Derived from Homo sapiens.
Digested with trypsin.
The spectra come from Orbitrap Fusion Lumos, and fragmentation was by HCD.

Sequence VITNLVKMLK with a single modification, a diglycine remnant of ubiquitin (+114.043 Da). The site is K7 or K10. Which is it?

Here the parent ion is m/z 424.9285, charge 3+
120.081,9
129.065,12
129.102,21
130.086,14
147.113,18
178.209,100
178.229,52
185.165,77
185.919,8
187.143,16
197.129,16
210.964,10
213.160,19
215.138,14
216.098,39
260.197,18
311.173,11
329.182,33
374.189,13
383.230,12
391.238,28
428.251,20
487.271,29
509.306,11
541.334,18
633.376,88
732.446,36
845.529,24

Compatible with y1 at 147.113, y2 at 260.197 and y3 at 391.238: K7. Not compatible: K10. The site is K7: VITNLVK[GG]MLK.

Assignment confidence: 0.99
Fragment assignments:
mz,ion
147.113,y1
260.197,y2
391.238,y3
633.376,y4
732.446,y5
845.529,y6
213.160,b2
428.251,b4
541.334,b5
129.102,y1-H2O
130.086,y1-NH3
185.165,a2
187.143,IT-CO internal
197.129,IT-H2O internal
215.138,IT internal
216.098,TN internal
311.173,ITN-H2O internal
329.182,ITN internal
374.189,K[GG]M internal
487.271,K[GG]ML internal